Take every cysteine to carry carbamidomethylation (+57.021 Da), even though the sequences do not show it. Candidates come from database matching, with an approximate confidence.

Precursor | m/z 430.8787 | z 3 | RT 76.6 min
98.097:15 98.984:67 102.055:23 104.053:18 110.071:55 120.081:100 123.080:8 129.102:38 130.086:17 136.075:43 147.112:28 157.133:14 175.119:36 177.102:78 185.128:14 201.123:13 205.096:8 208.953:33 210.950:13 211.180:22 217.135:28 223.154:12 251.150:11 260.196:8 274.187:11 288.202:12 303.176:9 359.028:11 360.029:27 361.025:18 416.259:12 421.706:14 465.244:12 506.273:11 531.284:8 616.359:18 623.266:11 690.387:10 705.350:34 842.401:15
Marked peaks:
175.12  y1
303.18  y2
416.26  y3
531.28  y4
705.35  y6
842.40  y7
421.71  y7++
205.10  b2
177.10  a2
110.07  imm. H
120.08  imm. F
Match: GFPFHSSDIQR
Match probability: 99%
Modified residues: none; Chemical formula: C58H83N17O17; Calculated monoisotopic mass: 1289.6153 Da; Mass error: -0.8 ppm; Cleavages seen: 7 of 10; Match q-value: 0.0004; Protein: Amyloid beta precursor like protein 1 (Aplp1, Q03157); Protein positions: 561-571; Species: Mus musculus; Observed mass: 1289.614 Da

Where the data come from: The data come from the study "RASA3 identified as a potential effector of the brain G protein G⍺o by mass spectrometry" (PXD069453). Taxonomy: Mus musculus. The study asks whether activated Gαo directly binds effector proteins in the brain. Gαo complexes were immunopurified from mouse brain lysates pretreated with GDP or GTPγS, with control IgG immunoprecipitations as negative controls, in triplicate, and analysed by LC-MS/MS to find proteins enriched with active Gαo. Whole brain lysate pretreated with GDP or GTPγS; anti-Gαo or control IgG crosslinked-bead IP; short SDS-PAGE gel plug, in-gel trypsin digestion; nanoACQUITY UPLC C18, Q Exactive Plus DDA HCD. Experimental condition: material: whole brain lysate immunoprecipitate; treatment: anti-Gαo IP, GDP; dose: 100 µM nucleotide; extract: gel plug in-gel tryptic digest. The digest was prepared with trypsin. Instrument: Q Exactive Plus, HCD.